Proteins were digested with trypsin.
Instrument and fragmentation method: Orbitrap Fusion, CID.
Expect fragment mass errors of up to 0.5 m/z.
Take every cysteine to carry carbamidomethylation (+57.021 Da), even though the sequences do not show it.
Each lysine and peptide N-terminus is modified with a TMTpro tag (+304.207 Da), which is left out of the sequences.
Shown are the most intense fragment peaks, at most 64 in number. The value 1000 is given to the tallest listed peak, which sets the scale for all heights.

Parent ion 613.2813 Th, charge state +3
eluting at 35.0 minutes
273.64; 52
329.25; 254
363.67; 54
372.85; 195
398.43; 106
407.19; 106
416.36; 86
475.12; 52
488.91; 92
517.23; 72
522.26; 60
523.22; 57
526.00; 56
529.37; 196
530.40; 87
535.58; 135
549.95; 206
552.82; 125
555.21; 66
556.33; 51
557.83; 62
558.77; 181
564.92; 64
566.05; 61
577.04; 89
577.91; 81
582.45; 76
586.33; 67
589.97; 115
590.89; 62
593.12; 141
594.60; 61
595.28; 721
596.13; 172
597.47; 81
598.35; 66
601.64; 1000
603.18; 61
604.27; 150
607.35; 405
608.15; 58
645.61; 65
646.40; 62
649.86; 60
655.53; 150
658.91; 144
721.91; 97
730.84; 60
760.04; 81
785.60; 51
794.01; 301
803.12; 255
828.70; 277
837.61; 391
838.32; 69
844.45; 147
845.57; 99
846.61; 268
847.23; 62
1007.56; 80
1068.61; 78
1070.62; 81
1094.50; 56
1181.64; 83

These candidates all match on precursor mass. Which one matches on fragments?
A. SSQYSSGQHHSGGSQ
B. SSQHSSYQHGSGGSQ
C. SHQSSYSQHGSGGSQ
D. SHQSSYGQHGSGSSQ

The answer is D. b and y ions matched to peaks: 5 for A, 7 for B, 12 for C and 17 for D.

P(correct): 99%
Assigned peaks:
mz,ion
522.26,y6
844.45,y9
1007.56,y10
1094.50,y11
1181.64,y12
655.53,y13 2+
529.37,b2
329.25,b3 2+
372.85,b4 2+
416.36,b5 2+
658.91,b9 2+
730.84,b11 2+
803.12,b13 2+
846.61,b14 2+
649.86,b9-H2O 2+
721.91,b11-H2O 2+
794.01,b13-H2O 2+
837.61,b14-H2O 2+
607.35,precursor-H2O 3+
530.40,b2 M+1
845.57,y9 M+1